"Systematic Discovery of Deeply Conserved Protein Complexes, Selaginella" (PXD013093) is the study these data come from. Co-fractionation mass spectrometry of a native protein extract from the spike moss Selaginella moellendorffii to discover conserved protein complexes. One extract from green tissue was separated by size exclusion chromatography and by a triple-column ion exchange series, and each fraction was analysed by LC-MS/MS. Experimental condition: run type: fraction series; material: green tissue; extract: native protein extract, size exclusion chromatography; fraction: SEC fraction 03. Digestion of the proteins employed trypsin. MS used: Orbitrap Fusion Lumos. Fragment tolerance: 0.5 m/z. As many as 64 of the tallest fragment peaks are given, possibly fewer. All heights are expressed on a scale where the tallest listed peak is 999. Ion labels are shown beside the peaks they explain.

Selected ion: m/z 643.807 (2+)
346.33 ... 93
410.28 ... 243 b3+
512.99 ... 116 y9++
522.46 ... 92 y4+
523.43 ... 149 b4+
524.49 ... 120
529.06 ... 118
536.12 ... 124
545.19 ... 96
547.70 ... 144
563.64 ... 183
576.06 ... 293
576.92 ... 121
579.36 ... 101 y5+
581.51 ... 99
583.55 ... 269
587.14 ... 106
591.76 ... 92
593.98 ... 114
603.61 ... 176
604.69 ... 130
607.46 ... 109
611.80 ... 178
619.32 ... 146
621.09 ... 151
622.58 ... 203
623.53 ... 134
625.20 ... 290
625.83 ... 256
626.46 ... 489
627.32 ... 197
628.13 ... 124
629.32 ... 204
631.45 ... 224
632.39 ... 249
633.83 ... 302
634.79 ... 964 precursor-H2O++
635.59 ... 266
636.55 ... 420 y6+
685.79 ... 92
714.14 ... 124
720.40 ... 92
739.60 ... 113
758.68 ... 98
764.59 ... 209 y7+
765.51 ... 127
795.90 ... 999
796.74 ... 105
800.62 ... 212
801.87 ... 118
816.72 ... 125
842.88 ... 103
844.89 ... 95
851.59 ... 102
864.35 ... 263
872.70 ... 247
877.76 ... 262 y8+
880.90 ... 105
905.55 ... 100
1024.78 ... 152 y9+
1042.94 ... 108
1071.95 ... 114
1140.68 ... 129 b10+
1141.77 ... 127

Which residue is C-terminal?
It is lysine (K).

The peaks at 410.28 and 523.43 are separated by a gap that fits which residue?
The match is leucine or isoleucine (L/I): gap 113.15, residue mass 113.08.

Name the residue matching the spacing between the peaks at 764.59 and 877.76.
The residue matching the gap of 113.17 is leucine or isoleucine (L/I), residue mass 113.08.

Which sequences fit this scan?
DFM[Oxidation]IQGGDFLK (99%)

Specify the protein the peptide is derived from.
Peptidyl-prolyl cis-trans isomerase (SELMODRAFT_270208, D8QMY7), residues 77 to 87.

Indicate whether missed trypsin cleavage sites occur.
Missed sites: 0.

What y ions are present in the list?
y4, y5, y6, y7, y8 and y9.